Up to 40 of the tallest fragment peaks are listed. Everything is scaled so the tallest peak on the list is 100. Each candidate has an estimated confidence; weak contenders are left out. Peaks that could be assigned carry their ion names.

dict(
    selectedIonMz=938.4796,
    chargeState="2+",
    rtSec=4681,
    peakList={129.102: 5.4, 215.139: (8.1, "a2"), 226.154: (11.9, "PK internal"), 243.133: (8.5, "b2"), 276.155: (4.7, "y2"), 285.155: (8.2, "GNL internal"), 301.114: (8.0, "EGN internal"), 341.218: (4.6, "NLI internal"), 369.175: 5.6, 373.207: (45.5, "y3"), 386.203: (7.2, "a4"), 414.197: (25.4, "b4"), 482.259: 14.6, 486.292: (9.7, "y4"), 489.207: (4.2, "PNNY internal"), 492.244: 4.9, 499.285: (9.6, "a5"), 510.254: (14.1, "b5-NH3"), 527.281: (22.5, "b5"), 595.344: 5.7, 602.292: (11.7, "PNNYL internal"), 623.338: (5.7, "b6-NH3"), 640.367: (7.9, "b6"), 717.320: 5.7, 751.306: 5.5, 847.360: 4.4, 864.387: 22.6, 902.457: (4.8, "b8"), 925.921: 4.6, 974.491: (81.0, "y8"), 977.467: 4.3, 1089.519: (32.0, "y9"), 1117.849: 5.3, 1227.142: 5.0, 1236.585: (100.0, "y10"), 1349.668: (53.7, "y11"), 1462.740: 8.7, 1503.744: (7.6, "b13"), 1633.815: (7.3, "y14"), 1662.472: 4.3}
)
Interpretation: IEGNLIFDPNNYLPKE
Posterior probability: 0.99
Modifications: none | Molecular formula: C86H130N20O27 | Share of listed intensity explained: 83% | Cleavages seen: 9 of 15 | Observed mass: 1874.945 Da

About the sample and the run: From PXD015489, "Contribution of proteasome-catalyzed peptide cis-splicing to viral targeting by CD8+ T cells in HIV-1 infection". Taxonomy: Homo sapiens. Sample details: strain: C8166; material: T cell line cells; treatment: HIV-1 IIIB infection; extract: HLA class I-bound peptides (W6/32 immunoprecipitation). Measurement was carried out with no protease digestion. Acquired on Orbitrap Fusion Lumos.